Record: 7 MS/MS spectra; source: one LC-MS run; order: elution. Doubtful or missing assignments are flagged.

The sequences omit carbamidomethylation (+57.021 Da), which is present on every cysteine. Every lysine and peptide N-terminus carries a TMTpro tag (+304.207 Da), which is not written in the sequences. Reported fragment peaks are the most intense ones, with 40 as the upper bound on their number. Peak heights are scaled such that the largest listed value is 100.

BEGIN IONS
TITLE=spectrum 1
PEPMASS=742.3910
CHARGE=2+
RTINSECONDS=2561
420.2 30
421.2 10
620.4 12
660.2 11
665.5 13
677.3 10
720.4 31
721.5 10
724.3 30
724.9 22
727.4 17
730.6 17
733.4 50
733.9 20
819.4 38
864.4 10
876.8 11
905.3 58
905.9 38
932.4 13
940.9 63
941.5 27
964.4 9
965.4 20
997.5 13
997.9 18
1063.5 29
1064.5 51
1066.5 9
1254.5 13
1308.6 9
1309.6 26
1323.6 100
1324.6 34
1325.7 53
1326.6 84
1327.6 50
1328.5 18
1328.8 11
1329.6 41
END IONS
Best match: DVTSVTASGGER via the M+1 peak
How sure: leaning, 75%
Also possible: none of these [doubtful, 25%]
Precursor neutral mass: 1482.767 Da (M+1 peak)
Marked peaks:
420.2,b1
421.2,b1 M+1
620.4,b3
660.2,y7-NH3
677.3,y7
964.4,y10
1063.5,y11
1308.6,b11

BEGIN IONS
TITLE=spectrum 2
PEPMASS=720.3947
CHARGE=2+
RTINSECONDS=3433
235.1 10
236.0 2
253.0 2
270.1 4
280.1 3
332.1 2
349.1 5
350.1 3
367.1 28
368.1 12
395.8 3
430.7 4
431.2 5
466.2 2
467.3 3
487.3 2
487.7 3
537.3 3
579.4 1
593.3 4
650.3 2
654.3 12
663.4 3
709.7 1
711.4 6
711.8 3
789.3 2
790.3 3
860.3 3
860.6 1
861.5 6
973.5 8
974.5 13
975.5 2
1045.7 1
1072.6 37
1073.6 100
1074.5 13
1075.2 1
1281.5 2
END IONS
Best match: AGCPVAIVPHN via the M+1 peak
How sure: confident, 99%
Protein: Universal stress protein family (KY5_7212c, A0A291QK80); Precursor neutral mass: 1438.775 Da (M+1 peak)
Marked peaks:
253.0,y2-NH3
270.1,y2
349.1,y3-H2O
367.1,y3
466.2,y4
593.3,b3
654.3,b10^2
789.3,b5
860.3,b6
973.5,b7
1072.6,b8

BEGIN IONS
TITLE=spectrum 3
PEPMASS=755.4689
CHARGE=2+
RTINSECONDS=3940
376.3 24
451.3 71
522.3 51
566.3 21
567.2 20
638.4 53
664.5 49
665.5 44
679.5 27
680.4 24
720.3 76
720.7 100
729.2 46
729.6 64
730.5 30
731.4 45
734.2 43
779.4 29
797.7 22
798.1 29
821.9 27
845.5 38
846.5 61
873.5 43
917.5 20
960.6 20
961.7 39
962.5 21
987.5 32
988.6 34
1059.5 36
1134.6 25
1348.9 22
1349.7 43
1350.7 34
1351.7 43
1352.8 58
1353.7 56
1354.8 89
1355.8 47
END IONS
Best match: AQLIDAAAK via the M+1 peak
How sure: leaning, 80%
Also possible: AQ[Deamidated]LIDAAAK [doubtful, 20%]
Either deamidation, or the instrument picked a heavier isotope.
Protein: Transcriptional regulator, TetR family (KY5_4206c, A0A291QCM2); Precursor neutral mass: 1508.923 Da (M+1 peak)
Marked peaks for the leading candidate:
376.3,b1
451.3,y1
522.3,y2
664.5,y4
779.4,y5
845.5,b5
987.5,b7

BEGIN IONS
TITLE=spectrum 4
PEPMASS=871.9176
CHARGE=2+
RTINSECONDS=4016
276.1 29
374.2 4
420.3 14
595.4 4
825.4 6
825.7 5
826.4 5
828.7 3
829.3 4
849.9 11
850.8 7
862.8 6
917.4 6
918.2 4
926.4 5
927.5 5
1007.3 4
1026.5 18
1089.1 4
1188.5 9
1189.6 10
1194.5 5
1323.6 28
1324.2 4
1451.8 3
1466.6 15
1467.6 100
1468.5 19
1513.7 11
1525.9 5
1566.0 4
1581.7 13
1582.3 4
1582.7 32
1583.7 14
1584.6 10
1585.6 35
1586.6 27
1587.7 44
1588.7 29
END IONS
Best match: DEFETVYYDTR via the M+1 peak
How sure: leaning, 75%
Also possible: none of these [doubtful, 25%]
Precursor neutral mass: 1741.821 Da (M+1 peak)
Marked peaks:
276.1,y2
374.2,y3-NH3
420.3,b1
825.4,b4
917.4,y7
918.2,y7 M+1
926.4,b5
1188.5,b7
1323.6,a8
1466.6,b9

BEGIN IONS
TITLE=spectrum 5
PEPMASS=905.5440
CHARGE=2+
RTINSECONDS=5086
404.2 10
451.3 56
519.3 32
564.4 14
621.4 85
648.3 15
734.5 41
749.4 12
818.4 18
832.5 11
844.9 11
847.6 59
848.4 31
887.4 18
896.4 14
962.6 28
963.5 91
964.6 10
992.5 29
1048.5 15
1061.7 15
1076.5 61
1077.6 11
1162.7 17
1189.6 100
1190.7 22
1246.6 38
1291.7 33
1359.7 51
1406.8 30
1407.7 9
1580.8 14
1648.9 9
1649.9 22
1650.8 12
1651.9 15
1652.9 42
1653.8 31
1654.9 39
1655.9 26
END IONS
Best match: VN[Deamidated]ETVDIIGIK
How sure: confident, 99%
Precursor mass error: -0.6 ppm; Protein: Elongation factor Tu (tuf, A0A291QDM5); Precursor neutral mass: 1809.073 Da
Marked peaks:
404.2,b1
451.3,y1
519.3,b2
564.4,y2
621.4,y3
648.3,b3
734.5,y4
749.4,b4
847.6,y5
896.4,precursor-H2O^2
962.6,y6
963.5,b6
964.6,b6 M+1
1061.7,y7
1076.5,b7
1077.6,b7 M+1
1162.7,y8
1189.6,b8
1190.7,b8 M+1
1246.6,b9
1291.7,y9
1359.7,b10
1406.8,y10
1407.7,y10 M+1

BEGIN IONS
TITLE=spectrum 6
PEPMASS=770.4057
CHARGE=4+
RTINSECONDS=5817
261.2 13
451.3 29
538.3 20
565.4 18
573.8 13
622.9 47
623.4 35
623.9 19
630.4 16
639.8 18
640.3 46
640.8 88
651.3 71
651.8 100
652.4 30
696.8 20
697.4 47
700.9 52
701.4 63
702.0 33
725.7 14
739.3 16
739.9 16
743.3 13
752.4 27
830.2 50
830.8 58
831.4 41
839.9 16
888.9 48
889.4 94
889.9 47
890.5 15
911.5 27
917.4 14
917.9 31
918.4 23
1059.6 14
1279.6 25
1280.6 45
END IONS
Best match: NYDGSWTEYGSLVGVPIELGANK via the M+1 peak
How sure: doubtful, 25%
Also possible: N[Deamidated]YDGSWTEYGSLVGVPIELGANK [doubtful, 20%]; NYDGSWTEYGSLVGVPIELGAN[Deamidated]K [doubtful, 10%]; none of these [tentative, 45%]
Precursor neutral mass: 3077.594 Da (M+1 peak)
Marked peaks for the leading candidate:
451.3,y1
565.4,y2
573.8,y8^2
622.9,y9^2
651.3,y10^2
697.4,b3
701.4,y11^2
739.3,b10^2
839.9,b12^2
889.4,b13^2
911.5,y15^2
917.9,b14^2
918.4,y6-NH3

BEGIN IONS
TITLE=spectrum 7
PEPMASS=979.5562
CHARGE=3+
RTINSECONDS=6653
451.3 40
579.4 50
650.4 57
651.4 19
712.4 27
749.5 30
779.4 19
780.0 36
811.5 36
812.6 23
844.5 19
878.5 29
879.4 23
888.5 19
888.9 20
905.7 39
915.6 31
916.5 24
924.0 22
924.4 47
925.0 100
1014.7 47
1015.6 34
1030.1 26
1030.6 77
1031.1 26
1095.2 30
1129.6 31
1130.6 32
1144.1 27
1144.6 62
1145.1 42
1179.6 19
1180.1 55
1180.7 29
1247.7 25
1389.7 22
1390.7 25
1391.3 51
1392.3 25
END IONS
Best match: ILAELAVN[Deamidated]DQNAFAALVEVAQK
How sure: tentative, 60%
Also possible: ILAELAVNDQN[Deamidated]AFAALVEVAQK [doubtful, 20%]; ILAELAVNDQ[Deamidated]NAFAALVEVAQK [doubtful, 5%]; none of these [doubtful, 15%]
The site of the modification is ambiguous.
Protein: Large ribosomal subunit protein bL20 (rplT, A0A291Q4I2); Precursor neutral mass: 2935.647 Da
Marked peaks for the leading candidate:
451.3,y1
579.4,y2
650.4,y3
651.4,y3 M+1
749.5,y4
779.4,b12^2
844.5,b5
878.5,y5
888.9,b14^2
915.6,b6
924.4,b15^2
1014.7,b7
1015.6,b7 M+1
1030.6,b17^2
1129.6,b8
1144.6,b19^2
1180.1,b20^2

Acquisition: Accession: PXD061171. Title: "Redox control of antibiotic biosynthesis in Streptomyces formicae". The sample analysed here came from Streptomyces formicae. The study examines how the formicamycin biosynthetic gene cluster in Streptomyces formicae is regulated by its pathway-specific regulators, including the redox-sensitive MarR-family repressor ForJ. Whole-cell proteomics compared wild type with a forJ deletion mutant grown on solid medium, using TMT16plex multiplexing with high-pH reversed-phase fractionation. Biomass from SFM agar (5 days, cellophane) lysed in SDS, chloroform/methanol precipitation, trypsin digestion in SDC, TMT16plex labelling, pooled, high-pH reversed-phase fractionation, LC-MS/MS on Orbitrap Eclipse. Recorded for this sample: material: whole-cell biomass; medium: SFM agar; time: 5 days growth. The peptides result from digestion with trypsin. Data were collected with CID fragmentation on Orbitrap Eclipse. MS2 resolution: low (0.5 m/z tolerance).